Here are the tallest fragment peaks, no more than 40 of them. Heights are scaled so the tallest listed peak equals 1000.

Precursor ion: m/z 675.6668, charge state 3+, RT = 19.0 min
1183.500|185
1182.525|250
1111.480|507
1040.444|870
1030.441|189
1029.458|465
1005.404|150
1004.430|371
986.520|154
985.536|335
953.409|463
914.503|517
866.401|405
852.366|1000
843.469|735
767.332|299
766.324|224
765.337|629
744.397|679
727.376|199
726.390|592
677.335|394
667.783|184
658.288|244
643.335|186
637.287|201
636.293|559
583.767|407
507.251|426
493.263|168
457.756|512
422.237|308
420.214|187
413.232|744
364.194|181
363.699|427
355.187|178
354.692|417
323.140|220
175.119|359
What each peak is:
175.119,y1
420.214,y4
507.251,y5
636.293,y6
765.337,y7
852.366,y8
953.409,y9
1040.444,y10
1111.480,y11
1182.525,y12
744.397,b7
843.469,b8
422.237,b8 2+
914.503,b9
457.756,b9 2+
985.536,b10
726.390,b7-H2O
727.376,b7-NH3
363.699,b7-H2O 2+
364.194,b7-NH3 2+
413.232,b8-H2O 2+
Putative IDs: {"RVANTTTVAASTSEESSSAR": "99%"}
Modified residues: none | Elemental formula: C79H137N27O35 | Calculated mass: 2023.9770 Da | Error: +0.8 ppm | Share of listed intensity explained: 68% | Cleavages seen: 11 of 19 | Protein match: Uncharacterized protein (100677997, A0A7M7IVL4) | Taxon: Nasonia vitripennis

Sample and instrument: The sample was prepared from Nasonia vitripennis. Digestion protease: trypsin. Run on Q Exactive HF.